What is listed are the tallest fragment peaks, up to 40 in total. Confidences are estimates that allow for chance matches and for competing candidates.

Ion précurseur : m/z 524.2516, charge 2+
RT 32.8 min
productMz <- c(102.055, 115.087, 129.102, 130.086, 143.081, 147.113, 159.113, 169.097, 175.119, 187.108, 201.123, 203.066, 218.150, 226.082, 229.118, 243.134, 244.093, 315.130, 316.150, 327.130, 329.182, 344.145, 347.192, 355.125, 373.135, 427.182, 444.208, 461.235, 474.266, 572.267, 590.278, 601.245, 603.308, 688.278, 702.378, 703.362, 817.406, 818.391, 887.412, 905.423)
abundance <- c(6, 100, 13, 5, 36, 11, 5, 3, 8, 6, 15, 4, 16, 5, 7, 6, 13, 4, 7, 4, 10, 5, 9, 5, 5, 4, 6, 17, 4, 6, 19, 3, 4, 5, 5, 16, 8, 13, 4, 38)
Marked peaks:
ion	m/z
imm E	102.055
a1	115.087
y1-H2O	129.102
y1-NH3	130.086
b1	143.081
y1	147.113
y2-NH3	201.123
internal SD	203.066
y2	218.150
internal EN-H2O	226.082
internal DL	229.118
internal LE	243.134
internal EN	244.093
internal NEA	315.130
internal SDL	316.150
b3-H2O	327.130
y3-H2O	329.182
y3	347.192
internal ENE-H2O	355.125
internal ENE	373.135
y4-NH3	444.208
y4	461.235
y5-H2O	572.267
y5	590.278
y6	703.362
y7	818.391
y8-H2O	887.412
y8	905.423
Peptide: [Carbamyl]-VSDLENEAK (prob. 99%)
PTMs: carbamylation on the N-terminus
Formula: C42H70N12O19
Monoisotopic mass: 1046.4880 Da
Intensity explained: 87%
Bonds covered: 8 of 8
Protein: Laminin subunit gamma-1 (LAMC1, P11047)
Organism: Homo sapiens
Order taken from the database: none

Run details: The analysed material came from Homo sapiens. Recorded for this sample: clinical group: histologically normal; time: adult; material: adrenal gland; extract: basic reversed-phase peptide fractionation; method: basic reversed-phase fractionation, LTQ Orbitrap Velos; fraction: 32. Proteolytic enzyme: trypsin. Peptides were fragmented with HCD.